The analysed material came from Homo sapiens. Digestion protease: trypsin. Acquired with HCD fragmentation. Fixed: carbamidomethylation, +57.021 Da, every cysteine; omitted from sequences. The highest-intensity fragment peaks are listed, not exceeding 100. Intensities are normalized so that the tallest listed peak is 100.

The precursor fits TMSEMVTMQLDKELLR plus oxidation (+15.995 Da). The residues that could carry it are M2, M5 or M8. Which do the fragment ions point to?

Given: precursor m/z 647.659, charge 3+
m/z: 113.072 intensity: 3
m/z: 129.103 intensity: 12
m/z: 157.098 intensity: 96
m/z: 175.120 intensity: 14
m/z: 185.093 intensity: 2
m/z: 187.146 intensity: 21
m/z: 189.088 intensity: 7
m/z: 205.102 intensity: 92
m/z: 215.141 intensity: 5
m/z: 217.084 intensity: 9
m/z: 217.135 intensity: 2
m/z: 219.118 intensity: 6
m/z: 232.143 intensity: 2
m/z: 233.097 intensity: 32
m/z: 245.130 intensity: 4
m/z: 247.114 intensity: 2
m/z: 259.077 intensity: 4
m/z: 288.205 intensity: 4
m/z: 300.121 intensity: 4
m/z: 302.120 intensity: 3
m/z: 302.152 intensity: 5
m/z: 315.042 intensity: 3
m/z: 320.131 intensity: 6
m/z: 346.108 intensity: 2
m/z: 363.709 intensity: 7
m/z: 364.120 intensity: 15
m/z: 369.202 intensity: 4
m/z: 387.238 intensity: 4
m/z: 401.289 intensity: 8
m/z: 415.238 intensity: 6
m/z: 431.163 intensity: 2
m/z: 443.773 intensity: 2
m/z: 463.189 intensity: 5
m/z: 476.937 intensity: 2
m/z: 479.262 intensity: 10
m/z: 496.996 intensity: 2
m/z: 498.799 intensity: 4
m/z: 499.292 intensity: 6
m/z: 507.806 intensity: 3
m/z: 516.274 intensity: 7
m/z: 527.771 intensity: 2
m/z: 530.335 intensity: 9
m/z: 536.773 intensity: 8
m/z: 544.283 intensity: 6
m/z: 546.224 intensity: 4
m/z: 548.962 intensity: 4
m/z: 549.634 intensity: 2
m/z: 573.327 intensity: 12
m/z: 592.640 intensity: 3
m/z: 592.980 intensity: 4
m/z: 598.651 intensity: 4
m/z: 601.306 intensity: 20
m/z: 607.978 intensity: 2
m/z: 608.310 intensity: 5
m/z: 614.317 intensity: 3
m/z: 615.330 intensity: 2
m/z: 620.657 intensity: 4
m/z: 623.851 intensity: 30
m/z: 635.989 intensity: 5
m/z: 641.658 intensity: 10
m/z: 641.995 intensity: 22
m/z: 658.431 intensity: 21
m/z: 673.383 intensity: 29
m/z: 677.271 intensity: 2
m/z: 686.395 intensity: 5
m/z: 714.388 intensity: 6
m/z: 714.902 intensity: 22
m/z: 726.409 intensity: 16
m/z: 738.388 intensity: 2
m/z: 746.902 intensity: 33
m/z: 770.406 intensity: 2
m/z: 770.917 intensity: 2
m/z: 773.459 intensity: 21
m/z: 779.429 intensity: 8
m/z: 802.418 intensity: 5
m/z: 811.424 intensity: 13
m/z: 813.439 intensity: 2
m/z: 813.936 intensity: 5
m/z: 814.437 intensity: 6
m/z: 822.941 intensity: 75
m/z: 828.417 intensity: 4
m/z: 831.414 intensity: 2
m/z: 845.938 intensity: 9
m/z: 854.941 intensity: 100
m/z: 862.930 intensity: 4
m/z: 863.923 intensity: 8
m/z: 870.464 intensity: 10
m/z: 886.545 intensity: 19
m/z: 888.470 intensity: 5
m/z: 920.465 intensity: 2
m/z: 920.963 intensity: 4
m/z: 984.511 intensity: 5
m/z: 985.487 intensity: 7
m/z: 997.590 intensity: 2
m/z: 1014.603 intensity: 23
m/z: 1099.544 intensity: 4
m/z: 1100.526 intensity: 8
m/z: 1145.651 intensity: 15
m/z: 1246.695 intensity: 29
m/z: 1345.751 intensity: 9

The modification is on M5: TMSEM[Oxidation]VTMQLDKELLR. A modification at M5 accounts for b2 at 233.097, y12++ at 746.902 and y14++ at 854.941, whereas one at M2 does not. M5 fits y10++ at 623.851, y11++ at 673.383 and y10 at 1246.695; the alternative, M8, fails to.

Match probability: 99%
Ions assigned:
y1 175.120
SE-CO internal 189.088
a2 205.102
SE internal 217.084
M[Oxidation]V-CO internal 219.118
b2 233.097
M[Oxidation]V internal 247.114
y2 288.205
b3-H2O 302.120
b3 320.131
SEM[Oxidation]-H2O internal 346.108
SEM[Oxidation] internal 364.120
y6++ 387.238
y3 401.289
b4-H2O 431.163
y7++ 443.773
SEM[Oxidation]V internal 463.189
y8-H2O++ 498.799
y8-NH3++ 499.292
y8++ 507.806
y4 530.335
y9++ 573.327
y10-NH3++ 615.330
y10++ 623.851
parent-H2O+++ 641.658
parent-H2O+++ iso1 641.995
y5 658.431
y11++ 673.383
b6-H2O 677.271
y12-CH4SO++ 714.902
y12-NH3++ 738.388
y12++ 746.902
y6 773.459
y13-CH4SO++ 779.429
y13-H2O++ 802.418
y13++ 811.424
y14-CH4SO++ 822.941
y14-H2O++ 845.938
y14++ 854.941
y7 886.545
y15++ 920.465
y15++ iso1 920.963
y8 1014.603
y9 1145.651
y10 1246.695
y11 1345.751